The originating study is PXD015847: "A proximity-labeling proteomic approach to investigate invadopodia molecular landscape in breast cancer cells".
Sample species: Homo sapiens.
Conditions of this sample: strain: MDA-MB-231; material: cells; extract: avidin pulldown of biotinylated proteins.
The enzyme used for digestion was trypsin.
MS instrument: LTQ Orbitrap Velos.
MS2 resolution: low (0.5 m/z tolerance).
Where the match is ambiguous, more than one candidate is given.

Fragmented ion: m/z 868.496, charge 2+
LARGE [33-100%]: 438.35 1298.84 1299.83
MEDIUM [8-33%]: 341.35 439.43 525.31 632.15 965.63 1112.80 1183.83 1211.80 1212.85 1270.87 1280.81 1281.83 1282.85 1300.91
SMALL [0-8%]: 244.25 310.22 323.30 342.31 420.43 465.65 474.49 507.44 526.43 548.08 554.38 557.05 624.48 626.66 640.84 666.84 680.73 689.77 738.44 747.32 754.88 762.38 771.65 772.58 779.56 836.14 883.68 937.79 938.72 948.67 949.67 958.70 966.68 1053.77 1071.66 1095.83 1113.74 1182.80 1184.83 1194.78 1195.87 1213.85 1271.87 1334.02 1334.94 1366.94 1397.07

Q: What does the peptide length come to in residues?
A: It has 16 residues.

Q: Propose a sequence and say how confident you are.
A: QVAVRPQSVFVSPPPK 0.99

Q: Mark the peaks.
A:
| m/z | ion |
|---|---|
| 1298.84 | b12 |
| 1299.83 | b12+i |
| 438.35 | y4 |
| 1281.83 | b12-NH3 |
| 341.35 | y3 |
| 1211.80 | b11 |
| 1280.81 | b12-H2O |
| 1183.83 | a11 |
| 1270.87 | a12 |
| 525.31 | y5 |
| 1282.85 | b12-NH3+i |
| 1212.85 | b11+i |
| 439.43 | y4+i |
| 965.63 | b9 |
| 1112.80 | b10 |
| 1182.80 | y11 |
| 1113.74 | b10+i |
| 948.67 | b9-NH3 |
| 323.30 | y3-H2O |
| 1194.78 | b11-NH3 |
| 420.43 | y4-H2O |
| 949.67 | b9-NH3+i |
| 771.65 | y7 |
| 244.25 | y2 |
| 966.68 | b9+i |
| 779.56 | b7 |
| 507.44 | y5-H2O |
| 554.38 | b5 |
| 624.48 | y6 |
| 1195.87 | b11-NH3+i |
| 772.58 | y7+i |

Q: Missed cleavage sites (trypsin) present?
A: Count: 0.